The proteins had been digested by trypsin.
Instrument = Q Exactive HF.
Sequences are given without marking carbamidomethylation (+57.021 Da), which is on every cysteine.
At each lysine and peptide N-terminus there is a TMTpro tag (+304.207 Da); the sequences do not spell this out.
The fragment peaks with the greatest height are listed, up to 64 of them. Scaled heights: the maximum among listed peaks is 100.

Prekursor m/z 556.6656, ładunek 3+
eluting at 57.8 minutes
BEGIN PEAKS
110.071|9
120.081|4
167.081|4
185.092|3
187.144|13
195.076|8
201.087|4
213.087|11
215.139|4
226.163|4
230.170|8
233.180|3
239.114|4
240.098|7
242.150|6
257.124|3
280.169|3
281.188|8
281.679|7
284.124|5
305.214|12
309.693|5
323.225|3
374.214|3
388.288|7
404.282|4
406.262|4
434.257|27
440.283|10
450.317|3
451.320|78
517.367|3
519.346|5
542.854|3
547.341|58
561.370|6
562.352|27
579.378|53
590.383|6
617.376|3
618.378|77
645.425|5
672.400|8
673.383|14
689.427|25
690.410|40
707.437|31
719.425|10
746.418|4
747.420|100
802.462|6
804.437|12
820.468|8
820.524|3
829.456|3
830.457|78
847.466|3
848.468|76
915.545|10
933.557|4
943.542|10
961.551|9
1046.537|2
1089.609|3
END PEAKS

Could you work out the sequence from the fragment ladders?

The precursor sits at m/z 556.6656 with charge 3+, so the neutral mass is 1666.975 Da.

y ions, from the C-terminus, starting at water plus a proton (19.018):
y1 451.320: +432.302 = K(+304.21)
y2 579.378: +128.058 = Q
y3 707.437: +128.059 = Q
y4 820.524: +113.087 = L/I
From the final y ion to the whole peptide (MH+): 847.46 = an unread stretch

The b ladder begins at 1.007 (a proton) and is read from the N-terminus:
b1 434.257: +433.250 = E with the terminal +304.21
b2 547.341: +113.084 = L/I
b3 618.378: +71.037 = A
b4 747.420: +129.042 = E
b5 848.468: +101.048 = T
b6 961.551: +113.083 = L/I
b7 1089.609: +128.058 = Q
Last b -> MH+ - H2O (whole peptide): 560.36 = tentatively K(+304.21) + Q, order unknown

Result: ELAETLQQK, 1666.975 Da (calculated). The ladders do not distinguish L from I.

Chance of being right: 0.99
What each peak is: 187.14 (internal TL-28) | 201.09 (internal AE) | 215.14 (internal TL) | 226.16 (y(1)^2+) | 242.15 (internal LQ) | 257.12 (internal QQ) | 281.68 (y(2)-17^2+) | 305.21 (intact tag) | 406.26 (a(1)) | 434.26 (b(1)) | 451.32 (y(1)) | 519.35 (a(2)) | 547.34 (b(2)) | 561.37 (y(2)-18) | 562.35 (y(2)-17) | 579.38 (y(2)) | 590.38 (a(3)) | 618.38 (b(3)) | 689.43 (y(3)-18) | 690.41 (y(3)-17) | 707.44 (y(3)) | 719.43 (a(4)) | 747.42 (b(4)) | 820.47 (a(5)) | 820.52 (y(4)) | 830.46 (b(5)-18) | 848.47 (b(5)) | 933.56 (a(6)) | 943.54 (b(6)-18) | 961.55 (b(6)) | 1089.61 (b(7))